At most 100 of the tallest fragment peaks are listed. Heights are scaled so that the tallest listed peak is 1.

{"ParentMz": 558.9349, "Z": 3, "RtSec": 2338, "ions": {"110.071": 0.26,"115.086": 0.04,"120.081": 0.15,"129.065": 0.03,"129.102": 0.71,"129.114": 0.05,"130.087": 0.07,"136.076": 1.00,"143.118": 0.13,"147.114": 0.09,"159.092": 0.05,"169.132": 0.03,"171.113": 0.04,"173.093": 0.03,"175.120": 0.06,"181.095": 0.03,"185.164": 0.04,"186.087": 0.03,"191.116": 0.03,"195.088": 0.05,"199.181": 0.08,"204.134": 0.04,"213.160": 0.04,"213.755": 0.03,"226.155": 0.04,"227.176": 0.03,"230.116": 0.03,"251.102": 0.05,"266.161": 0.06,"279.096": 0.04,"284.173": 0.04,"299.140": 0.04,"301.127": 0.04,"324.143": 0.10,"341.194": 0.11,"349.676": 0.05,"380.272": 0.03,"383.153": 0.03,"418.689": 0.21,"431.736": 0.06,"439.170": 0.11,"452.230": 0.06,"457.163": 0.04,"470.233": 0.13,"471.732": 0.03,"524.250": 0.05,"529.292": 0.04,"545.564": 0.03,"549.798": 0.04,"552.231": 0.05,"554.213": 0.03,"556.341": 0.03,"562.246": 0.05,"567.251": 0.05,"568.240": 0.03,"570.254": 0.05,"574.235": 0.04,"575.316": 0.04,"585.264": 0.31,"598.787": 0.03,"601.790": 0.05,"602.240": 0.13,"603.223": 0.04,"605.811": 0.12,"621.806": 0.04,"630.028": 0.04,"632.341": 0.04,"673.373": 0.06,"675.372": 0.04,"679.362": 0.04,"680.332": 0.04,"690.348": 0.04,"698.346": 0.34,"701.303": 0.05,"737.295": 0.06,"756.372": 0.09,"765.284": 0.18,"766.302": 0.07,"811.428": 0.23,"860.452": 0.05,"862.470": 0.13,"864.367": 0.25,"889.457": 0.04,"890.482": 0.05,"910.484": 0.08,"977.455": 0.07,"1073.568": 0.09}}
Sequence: YDWHYVILDEGHK
Reliability: 99%
Also possible: -
Mods: none; Molecular formula: C79H107N19O22; Error: -0.6 ppm; Intensity explained: 68%; Bonds covered: 12 of 12; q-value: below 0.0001; Taxon: Homo sapiens
Peaks accounted for: imm. Y 136.076, y1-H2O 129.102, y6 698.346, y5 585.264, imm. H 110.071, b6 864.367, y7 811.428, b5 765.284, y4 470.233, b4 602.240, y10^2+ 605.811, y3 341.194, internal-DWH 439.170, internal-WH 324.143, y12^2+ 756.372, y9 1073.568, y1 147.114, internal-IL-CO 199.181, y8 910.484, y1-NH3 130.087, b7 977.455, y4-H2O 452.230, y2-H2O 266.161, a2 251.102, y5-H2O 567.251, internal-GH 195.088, imm. W 159.092, y6^2+ 349.676, internal-VI 213.160, y6-H2O 680.332, y11-NH3^2+ 690.348, b2 279.096, y2 284.173, internal-HY 301.127, internal-VI-CO 185.164, y5-NH3 568.240, internal-IL 227.176, b5^2+ 383.153

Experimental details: organism=Homo sapiens. Recorded for this sample: material: cell lysate affinity pull-down. The digestion used trypsin. Which instrument and fragmentation? Q Exactive Plus and HCD.